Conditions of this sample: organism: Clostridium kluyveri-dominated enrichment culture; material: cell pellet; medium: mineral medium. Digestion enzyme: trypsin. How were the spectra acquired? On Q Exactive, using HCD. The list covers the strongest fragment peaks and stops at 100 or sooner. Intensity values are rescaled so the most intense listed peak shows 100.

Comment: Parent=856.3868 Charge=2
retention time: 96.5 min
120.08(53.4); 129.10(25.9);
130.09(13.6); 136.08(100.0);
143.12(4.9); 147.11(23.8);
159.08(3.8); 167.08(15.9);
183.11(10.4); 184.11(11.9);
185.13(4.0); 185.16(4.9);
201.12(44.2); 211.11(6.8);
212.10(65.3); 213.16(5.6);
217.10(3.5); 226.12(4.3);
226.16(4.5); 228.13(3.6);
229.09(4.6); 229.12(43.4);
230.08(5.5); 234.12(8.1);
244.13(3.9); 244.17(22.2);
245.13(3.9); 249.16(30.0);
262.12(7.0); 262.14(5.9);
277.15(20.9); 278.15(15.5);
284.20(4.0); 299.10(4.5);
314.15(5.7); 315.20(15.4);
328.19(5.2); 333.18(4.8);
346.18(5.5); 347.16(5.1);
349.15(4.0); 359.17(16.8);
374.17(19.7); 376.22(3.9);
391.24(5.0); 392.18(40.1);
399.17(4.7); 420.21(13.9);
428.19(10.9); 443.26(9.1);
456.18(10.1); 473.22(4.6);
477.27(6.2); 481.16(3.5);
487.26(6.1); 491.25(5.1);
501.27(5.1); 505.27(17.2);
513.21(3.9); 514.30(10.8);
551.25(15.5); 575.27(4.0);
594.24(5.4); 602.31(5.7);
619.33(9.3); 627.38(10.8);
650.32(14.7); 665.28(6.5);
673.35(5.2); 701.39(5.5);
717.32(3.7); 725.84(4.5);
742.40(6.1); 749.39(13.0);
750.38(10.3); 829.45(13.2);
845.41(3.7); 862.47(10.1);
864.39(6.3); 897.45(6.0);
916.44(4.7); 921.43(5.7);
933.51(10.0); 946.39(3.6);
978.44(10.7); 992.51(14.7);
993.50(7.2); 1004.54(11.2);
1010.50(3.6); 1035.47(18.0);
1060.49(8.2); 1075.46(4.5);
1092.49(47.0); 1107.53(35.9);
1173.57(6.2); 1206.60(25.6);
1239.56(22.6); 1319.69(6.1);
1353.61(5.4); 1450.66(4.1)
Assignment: GGFPNFGGGGNMNNLMK, 99%
Monoisotopic mass: 1710.7606 Da; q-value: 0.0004; Residues the ladder does not order: G1-F3, G10-N11
Annotated peaks: 120.08 -> imm. F, 1092.49 -> y11, 129.10 -> y1-H2O, 147.11 -> y1, 1239.56 -> y12, 1035.47 -> y10, 505.27 -> y4, 359.17 -> b4, 278.15 -> y2, 130.09 -> y1-NH3, 978.44 -> y9, 750.38 -> y6, 456.18 -> b5-NH3, 619.33 -> y5, 234.12 -> a3, 262.12 -> b3, 921.43 -> y8, 602.31 -> y5-NH3, 1353.61 -> y13, 391.24 -> y3, 229.09 -> internal GGN, 473.22 -> b5, 725.84 -> y14²⁺, 1450.66 -> y14, 717.32 -> y14-NH3²⁺